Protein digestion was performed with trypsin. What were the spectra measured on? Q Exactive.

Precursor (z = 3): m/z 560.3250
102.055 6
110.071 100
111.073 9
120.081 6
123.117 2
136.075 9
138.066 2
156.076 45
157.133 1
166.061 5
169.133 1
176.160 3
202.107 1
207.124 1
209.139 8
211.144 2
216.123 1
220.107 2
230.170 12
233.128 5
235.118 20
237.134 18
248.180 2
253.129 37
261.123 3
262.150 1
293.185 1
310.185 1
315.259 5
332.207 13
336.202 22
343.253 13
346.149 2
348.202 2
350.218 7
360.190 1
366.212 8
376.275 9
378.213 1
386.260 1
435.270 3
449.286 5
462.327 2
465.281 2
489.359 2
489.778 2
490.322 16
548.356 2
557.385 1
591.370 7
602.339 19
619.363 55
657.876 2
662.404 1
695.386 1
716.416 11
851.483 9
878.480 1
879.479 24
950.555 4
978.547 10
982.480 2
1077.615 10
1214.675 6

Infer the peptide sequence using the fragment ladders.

The uncharged mass of the precursor at m/z 560.3250 (3+) is 1677.953 Da.

y series | from C-terminus | start H2O + H+ (19.018):
y1 156.076: +137.058 = H
y2 253.129: +97.053 = P
y3 366.212: +113.083 = L/I
y4 465.281: +99.069 = V
y5 602.339: +137.058 = H
Remaining mass between the last y ion and MH+: 1076.62 = a gap, not read here

The b-ion series, read from the N-terminus, with a start of 1.007 (one proton):
b1 343.253: +342.246 = L/I with the terminal +229.16
b2 490.322: +147.069 = F
b3 619.363: +129.041 = E
b4 716.416: +97.053 = P
b5 879.479: +163.063 = Y
b6 978.547: +99.068 = V
b7 1077.615: +99.068 = V
b8 1214.675: +137.060 = H

(tmt)-LFEPYVVHVLPH matches; calculated mass 1677.945 Da. Telling L from I takes more than these masses.

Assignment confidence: 99%
Annotated peaks:
- y1, 156.076
- y2, 253.129
- y3, 366.212
- y4, 465.281
- y5, 602.339
- b1, 343.253
- b2, 490.322
- b3, 619.363
- b4, 716.416
- b5, 879.479
- b6, 978.547
- b7, 1077.615
- b8, 1214.675
- y1-H2O, 138.066
- y2-H2O, 235.118
- y3-H2O, 348.202
- a1, 315.259
- a2, 462.327
- a3, 591.370
- a5, 851.483
- a6, 950.555
- internal VH-CO, 209.139
- internal LP, 211.144
- internal PY-CO, 233.128
- internal VH, 237.134
- internal PY, 261.123
- internal VVH, 336.202
- internal HVL, 350.218
- internal PYV, 360.190
- internal VVHV, 435.270
- internal VHVL, 449.286
- internal PYVVHV, 695.386
- imm(E), 102.055
- imm(H), 110.071
- imm(F), 120.081
- imm(Y), 136.075
- intact tag, 230.170
- imm(H) isotope, 111.073